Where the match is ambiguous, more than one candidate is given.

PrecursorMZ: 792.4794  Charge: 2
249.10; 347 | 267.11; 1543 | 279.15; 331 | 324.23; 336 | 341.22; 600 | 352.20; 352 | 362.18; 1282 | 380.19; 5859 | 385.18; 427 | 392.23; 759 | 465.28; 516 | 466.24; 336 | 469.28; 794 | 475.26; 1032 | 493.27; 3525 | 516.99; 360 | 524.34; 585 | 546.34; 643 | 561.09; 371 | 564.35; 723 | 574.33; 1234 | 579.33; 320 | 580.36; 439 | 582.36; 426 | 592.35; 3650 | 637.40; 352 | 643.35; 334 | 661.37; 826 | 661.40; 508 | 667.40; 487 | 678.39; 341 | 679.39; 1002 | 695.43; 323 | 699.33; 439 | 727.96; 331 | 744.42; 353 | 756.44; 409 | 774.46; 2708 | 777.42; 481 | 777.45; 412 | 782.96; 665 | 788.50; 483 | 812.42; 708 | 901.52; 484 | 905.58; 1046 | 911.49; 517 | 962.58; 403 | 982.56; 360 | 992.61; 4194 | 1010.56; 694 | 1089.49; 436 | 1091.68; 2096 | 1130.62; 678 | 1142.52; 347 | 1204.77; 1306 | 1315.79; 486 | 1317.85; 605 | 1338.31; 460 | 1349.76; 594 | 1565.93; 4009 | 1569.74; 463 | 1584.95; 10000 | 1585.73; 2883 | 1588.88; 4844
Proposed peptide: EHLLVSIPLLISHL (0.99)
Modifications: none
Calculated monoisotopic mass: 1582.9447 Da
Matched intensity: 51%
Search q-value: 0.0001
Protein: Exportin-2 (Cse1l, Q9ERK4)
Protein positions: 498-511
Organism: Mus musculus
Neutral mass: 1582.944 Da
Order not shown by the fragments: I7-L9, I11-S12, H13-L14
Ions assigned: 469.28 (y4); 582.36 (y5); 905.58 (y8); 992.61 (y9); 1091.68 (y10); 546.34 (y10++); 1204.77 (y11); 1317.85 (y12); 727.96 (y13++); 267.11 (b2); 380.19 (b3); 493.27 (b4); 592.35 (b5); 679.39 (b6); 1315.79 (b12); 564.35 (y5-H2O); 249.10 (b2-H2O); 362.18 (b3-H2O); 475.26 (b4-H2O); 574.33 (b5-H2O); 661.37 (b6-H2O); 774.46 (b7-H2O); 352.20 (a3); 465.28 (a4); 324.23 (internal-IPL); 524.34 (internal-PLLIS); 661.40 (internal-PLLISH)

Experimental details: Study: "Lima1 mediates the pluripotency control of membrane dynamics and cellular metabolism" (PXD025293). Taxonomy: Mus musculus. The study examines the role of Lima1 in mouse embryos and pluripotent stem cells, including its control by the naive pluripotency circuit and its function in membrane blebbing and mitochondrial energetics. This proteomics dataset identifies potential Lima1 interactors by proximity-dependent biotinylation followed by enrichment of biotinylated peptides. Recorded for this sample: treatment: proximity-dependent biotinylation of Lima1 interactors; extract: anti-biotin antibody enrichment of biotinylated peptides. Peptides were generated by digestion with trypsin. The instrument in this experiment was timsTOF Pro. Fragment m/z values are singly charged equivalents where a charge could be assigned, and as recorded otherwise.